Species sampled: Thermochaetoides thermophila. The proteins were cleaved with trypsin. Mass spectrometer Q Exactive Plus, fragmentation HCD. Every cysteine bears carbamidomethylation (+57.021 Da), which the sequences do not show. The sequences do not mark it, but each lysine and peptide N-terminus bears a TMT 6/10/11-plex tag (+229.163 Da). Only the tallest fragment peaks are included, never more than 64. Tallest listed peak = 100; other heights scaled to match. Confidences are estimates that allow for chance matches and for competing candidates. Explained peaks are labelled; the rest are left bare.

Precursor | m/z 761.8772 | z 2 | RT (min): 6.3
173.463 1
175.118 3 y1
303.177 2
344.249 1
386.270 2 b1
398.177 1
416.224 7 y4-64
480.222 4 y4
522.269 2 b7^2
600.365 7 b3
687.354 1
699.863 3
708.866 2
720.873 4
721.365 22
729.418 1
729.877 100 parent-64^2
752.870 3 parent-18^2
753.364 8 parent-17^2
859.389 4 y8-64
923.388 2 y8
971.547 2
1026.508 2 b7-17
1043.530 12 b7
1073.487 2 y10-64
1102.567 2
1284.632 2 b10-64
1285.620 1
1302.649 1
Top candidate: RVDEQADSM[+15.9949]AR (99%)
Modified residues: oxidation on M9; Elemental formula: C57[13C]4H104N19[15N]O23S; Mass error: -0.7 ppm; Explained intensity: 79%; Cleavages seen: 4 of 10; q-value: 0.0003; Source protein: Trehalose synthase-like protein (CTHT_0019540, G0S338); Measured neutral mass: 1521.740 Da; Residues whose order the peaks leave open: V2-D3, E4-D7, S8-A10